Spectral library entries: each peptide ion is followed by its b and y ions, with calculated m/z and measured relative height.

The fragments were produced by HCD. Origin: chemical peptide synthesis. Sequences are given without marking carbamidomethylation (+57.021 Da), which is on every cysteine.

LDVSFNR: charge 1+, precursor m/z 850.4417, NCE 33
175.12 140 y1
229.12 50 b2
289.16 30 y2
328.19 40 b3
415.22 50 b4
436.23 20 y3
523.26 30 y4
622.33 999 y5

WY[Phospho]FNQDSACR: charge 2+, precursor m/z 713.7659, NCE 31
175.12 230 y1
335.15 40 y2
406.19 100 y3
430.12 589 b2
493.22 360 y4
577.18 110 b3
608.25 360 y5
736.30 190 y6
850.35 480 y7
997.42 999 y8
1240.45 390 y9

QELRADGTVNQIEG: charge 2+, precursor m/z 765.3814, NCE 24
205.08 60 y2
258.11 30 b2
318.17 110 y3
371.19 40 b3
446.22 40 y4
485.75 20 b9^2
527.29 30 b4
542.77 150 b10^2
560.27 50 y5
606.80 999 b11^2
659.34 10 y6
663.34 380 b12^2
713.36 70 b6
727.87 210 b13^2
770.38 20 b7
817.41 10 y8
871.43 70 b8
970.50 260 b9
1084.54 140 b10
1212.60 240 b11
1272.65 20 y12
1325.68 90 b12

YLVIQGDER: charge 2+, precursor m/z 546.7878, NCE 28
175.12 40 y1
277.15 879 b2
302.64 40 y5^2
304.16 90 y2
359.18 60 y6^2
376.22 370 b3
408.71 80 y7^2
419.19 20 y3
465.26 20 y8^2
476.21 330 y4
489.31 40 b4
604.27 529 y5
617.37 20 b5
717.35 809 y6
816.42 999 y7
929.51 60 y8

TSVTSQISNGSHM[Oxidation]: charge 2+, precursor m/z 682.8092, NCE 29
189.09 220 b2
288.16 100 b3
303.11 140 y2
447.17 170 y4
476.24 130 b5
561.21 220 y5
604.29 100 b6
648.24 999 y6
717.38 100 b7
761.32 689 y7
889.38 360 y8
1176.53 190 y11

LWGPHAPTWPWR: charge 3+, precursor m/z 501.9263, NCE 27
175.12 70 y1
229.63 220 y3^2
296.16 80 b5^2
300.17 200 b2
322.67 20 y4^2
331.67 40 b6^2
357.19 20 b3
361.20 60 y2
421.72 140 y6^2
457.24 30 y7^2
458.25 799 y3
523.76 20 b9^2
525.77 260 y8^2
574.29 130 y9^2
591.30 40 b5
602.80 999 y10^2
644.33 160 y4
662.34 110 b6
695.84 829 y11^2
745.38 70 y5
842.43 769 y6
860.44 220 b8
913.47 190 y7
1046.52 40 b9
1050.53 50 y8

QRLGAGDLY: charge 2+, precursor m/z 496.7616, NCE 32
182.08 300 y1
285.17 20 b2
295.17 40 y2
349.68 40 b7^2
455.27 10 b4
526.31 20 b5
583.33 30 b6
698.36 999 b7
811.44 160 b8

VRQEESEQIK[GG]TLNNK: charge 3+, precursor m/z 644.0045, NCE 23
147.11 120 y1
256.18 40 b2
261.16 200 y2
365.18 40 b6^2
375.20 300 y3
416.24 350 y6^2
429.70 150 b7^2
472.78 380 y7^2
488.28 260 y4
493.73 629 b8^2
513.28 100 b4
536.81 220 y8^2
550.27 260 b9^2
589.33 999 y5
601.33 80 y9^2
642.32 260 b5
671.34 659 b10^2
709.37 40 y11^2
721.87 230 b11^2
729.35 170 b6
778.41 240 b12^2
831.47 949 y6
835.43 190 b13^2
837.92 20 y13^2
858.40 460 b7
892.45 130 b14^2
944.55 330 y7
986.45 709 b8
1072.61 100 y8
1099.54 380 b9

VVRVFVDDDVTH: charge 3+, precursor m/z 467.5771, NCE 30
156.08 699 y1
199.14 70 b2
257.12 569 y2
301.19 80 b5^2
355.25 170 b3
356.19 160 y3
454.31 180 b4
471.22 240 y4
586.25 280 y5
601.38 999 b5
601.79 110 y10^2
651.33 170 y11^2
700.45 100 b6
701.27 569 y6
800.34 60 y7

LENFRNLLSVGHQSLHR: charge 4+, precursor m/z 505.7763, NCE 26
175.12 70 y1
243.13 140 b2
312.18 20 y2
320.68 10 y5^2
357.18 20 b3
387.70 20 b6^2
389.21 40 y6^2
417.72 70 y7^2
444.24 60 b7^2
460.92 10 b12^3
467.25 50 y8^2
500.78 20 b8^2
510.77 490 y9^2
512.29 50 y4
555.31 80 y14^3
567.31 160 y10^2
593.32 999 y15^3
623.85 20 y11^2
636.34 619 y16^3
640.35 70 y5
680.88 10 y12^2
774.39 60 b6
834.43 40 y7
887.47 70 b7

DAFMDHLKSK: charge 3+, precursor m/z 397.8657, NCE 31
147.11 699 y1
187.07 524 b2
234.14 549 y2
306.70 375 y5^2
362.24 375 y3
364.21 325 y6^2
429.73 999 y7^2
475.32 400 y4
503.26 724 y8^2
612.38 425 y5
727.41 699 y6
858.45 300 y7

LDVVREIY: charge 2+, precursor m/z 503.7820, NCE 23
182.08 809 y1
229.12 609 b2
295.17 50 y2
328.19 220 b3
356.70 130 b6^2
389.73 160 y6^2
413.25 190 b7^2
427.26 40 b4
580.31 310 y4
583.36 50 b5
679.38 589 y5
712.40 360 b6
778.45 989 y6
825.48 999 b7
893.47 490 y7

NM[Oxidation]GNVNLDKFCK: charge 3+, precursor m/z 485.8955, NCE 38
147.11 320 y1
262.09 240 b2
291.66 110 y4^2
307.14 859 y2
319.11 90 b3
349.17 80 y5^2
405.71 120 y6^2
433.15 140 b4
454.21 999 y3
462.73 210 y7^2
512.27 150 y8^2
532.22 100 b5
569.29 130 y9^2
575.27 10 b10^2
582.31 519 y4
597.80 60 y10^2
697.33 649 y5
810.42 280 y6
924.46 370 y7
1023.53 40 y8